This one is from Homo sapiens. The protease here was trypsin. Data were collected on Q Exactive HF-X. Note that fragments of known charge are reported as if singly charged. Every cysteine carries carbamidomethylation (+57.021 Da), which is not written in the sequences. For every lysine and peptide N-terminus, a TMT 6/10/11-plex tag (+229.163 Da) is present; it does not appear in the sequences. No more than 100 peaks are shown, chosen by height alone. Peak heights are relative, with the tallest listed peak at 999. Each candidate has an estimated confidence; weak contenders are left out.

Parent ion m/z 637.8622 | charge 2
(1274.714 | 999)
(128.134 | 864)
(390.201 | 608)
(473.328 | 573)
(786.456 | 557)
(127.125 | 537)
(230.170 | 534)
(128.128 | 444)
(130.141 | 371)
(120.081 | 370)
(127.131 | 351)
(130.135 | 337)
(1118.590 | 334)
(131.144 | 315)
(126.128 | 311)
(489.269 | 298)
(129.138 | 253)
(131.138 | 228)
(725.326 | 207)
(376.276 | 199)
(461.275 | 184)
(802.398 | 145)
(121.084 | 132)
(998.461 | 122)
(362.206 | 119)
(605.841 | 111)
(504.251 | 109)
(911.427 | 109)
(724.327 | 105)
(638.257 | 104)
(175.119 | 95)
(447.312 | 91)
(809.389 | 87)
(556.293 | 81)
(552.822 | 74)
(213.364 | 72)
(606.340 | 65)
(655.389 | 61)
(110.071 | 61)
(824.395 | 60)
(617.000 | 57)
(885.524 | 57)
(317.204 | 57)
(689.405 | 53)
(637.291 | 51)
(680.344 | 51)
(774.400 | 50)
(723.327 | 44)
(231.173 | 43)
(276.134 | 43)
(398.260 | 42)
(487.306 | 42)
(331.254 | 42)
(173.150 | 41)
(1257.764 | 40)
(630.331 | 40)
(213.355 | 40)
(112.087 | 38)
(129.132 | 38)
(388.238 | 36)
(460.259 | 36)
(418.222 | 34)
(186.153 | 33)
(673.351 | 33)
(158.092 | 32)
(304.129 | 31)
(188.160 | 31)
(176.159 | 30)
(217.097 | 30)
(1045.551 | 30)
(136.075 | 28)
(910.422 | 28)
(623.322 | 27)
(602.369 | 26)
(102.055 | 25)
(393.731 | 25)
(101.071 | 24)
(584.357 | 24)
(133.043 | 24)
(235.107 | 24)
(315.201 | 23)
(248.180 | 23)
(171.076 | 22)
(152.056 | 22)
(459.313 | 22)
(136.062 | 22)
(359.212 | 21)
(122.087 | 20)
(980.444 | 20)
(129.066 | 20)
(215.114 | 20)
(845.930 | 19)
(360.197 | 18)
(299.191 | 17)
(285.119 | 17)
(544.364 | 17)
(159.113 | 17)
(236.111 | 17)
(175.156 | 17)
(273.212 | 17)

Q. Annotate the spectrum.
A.
376.28  y1 +K
473.33  y2 +P
602.37  y3 +E
689.41  y4 +S
786.46  y5 +P
393.73  y5(2+)
885.52  y6 +V
390.20  b1 +C
489.27  b2 +V
673.35  b4 +PS
802.40  b5 +E
584.36  y3-18
362.21  a1
461.28  a2
774.40  a5
1274.71  prec
102.06  imm(E)
133.04  imm(C(cam))
230.17  whole tag
126.13  reporter
127.13  reporter
127.13  reporter
128.13  reporter
128.13  reporter
129.13  reporter
129.14  reporter
130.14  reporter
130.14  reporter
131.14  reporter
131.14  reporter
231.17  whole tag 13C

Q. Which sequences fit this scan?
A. CVPSEPK
Posterior probability: 0.99